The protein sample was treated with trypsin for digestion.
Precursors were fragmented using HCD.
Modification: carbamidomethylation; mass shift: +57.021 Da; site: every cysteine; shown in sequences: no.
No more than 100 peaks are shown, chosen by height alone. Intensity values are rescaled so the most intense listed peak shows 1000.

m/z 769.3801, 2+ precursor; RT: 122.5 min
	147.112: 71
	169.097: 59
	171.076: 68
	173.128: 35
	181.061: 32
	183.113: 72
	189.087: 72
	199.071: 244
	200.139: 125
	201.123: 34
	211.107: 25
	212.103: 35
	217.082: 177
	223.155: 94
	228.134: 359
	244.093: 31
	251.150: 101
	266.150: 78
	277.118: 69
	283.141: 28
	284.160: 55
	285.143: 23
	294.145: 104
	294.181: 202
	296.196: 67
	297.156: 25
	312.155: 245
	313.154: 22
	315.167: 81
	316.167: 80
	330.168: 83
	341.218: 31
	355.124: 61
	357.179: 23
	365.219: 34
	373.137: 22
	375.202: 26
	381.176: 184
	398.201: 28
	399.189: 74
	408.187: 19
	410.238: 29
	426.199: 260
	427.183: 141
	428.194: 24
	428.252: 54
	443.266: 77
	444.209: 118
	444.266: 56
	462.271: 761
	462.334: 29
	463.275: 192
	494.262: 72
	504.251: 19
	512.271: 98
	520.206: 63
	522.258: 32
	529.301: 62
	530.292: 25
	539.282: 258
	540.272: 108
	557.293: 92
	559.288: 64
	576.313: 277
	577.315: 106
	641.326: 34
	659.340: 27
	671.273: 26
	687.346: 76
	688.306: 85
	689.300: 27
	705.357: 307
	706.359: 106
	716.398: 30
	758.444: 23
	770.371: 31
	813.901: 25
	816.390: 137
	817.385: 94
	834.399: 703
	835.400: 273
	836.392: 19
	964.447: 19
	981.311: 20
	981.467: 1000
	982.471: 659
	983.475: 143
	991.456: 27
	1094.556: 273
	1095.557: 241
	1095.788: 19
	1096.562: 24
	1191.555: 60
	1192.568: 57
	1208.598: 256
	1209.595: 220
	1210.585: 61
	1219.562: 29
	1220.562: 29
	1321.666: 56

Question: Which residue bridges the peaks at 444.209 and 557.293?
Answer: The residue mass of leucine or isoleucine (L/I) is 113.084, which matches the gap of 113.084.

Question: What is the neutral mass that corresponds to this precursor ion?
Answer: (m/z − 1.00728) × 2 = 1536.746 Da.

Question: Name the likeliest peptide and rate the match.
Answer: ESLNLFEENPAFK (very strong)

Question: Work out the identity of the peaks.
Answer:
mz,ion
147.112,y1+
169.097,internal PA
173.128,internal SL-CO
183.113,internal SL-H2O
189.087,a2+
199.071,b2-H2O+
200.139,internal LN-CO
201.123,internal SL
212.103,internal NP
217.082,b2+
228.134,internal LN
244.093,internal EN
277.118,internal FE
283.141,internal NPA
294.181,y2+
297.156,internal SLN-H2O
312.155,b3-H2O+
315.167,internal SLN
316.167,internal PAF
330.168,b3+
341.218,internal LNL
355.124,internal EEN-H2O
365.219,y3+
373.137,internal EEN
375.202,internal NLF
426.199,b4-H2O+
427.183,b4-NH3+
428.252,internal SLNL
444.209,b4+
462.271,y4+
463.275,y4+ isotope
520.206,internal FEEN
529.301,a5+
539.282,b5-H2O+
557.293,b5+
559.288,y5-NH3+
576.313,y5+
577.315,y5+ isotope
705.357,y6+
706.359,y6+ isotope
834.399,y7+
835.400,y7+ isotope
964.447,y8-NH3+
981.467,y8+
982.471,y8+ isotope
983.475,y8+ 2nd isotope
1094.556,y9+
1095.557,y9+ isotope
1096.562,y9+ 2nd isotope
1208.598,y10+
1209.595,y10+ isotope

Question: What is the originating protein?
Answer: dTDP-glucose 4,6-dehydratase (rmlB, Q6MLY4, Bdellovibrio bacteriovorus), residues 117 to 129.

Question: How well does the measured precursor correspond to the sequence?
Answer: -0.2 ppm, based on a calculated m/z of 769.3803.

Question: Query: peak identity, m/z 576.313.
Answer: The peak at m/z 576.313 belongs to y5+, i.e. the last 5 residues (NPAFK), charge 1+.

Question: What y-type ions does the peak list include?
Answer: y1, y2, y3, y4, y5, y6, y7, y8, y9 and y10.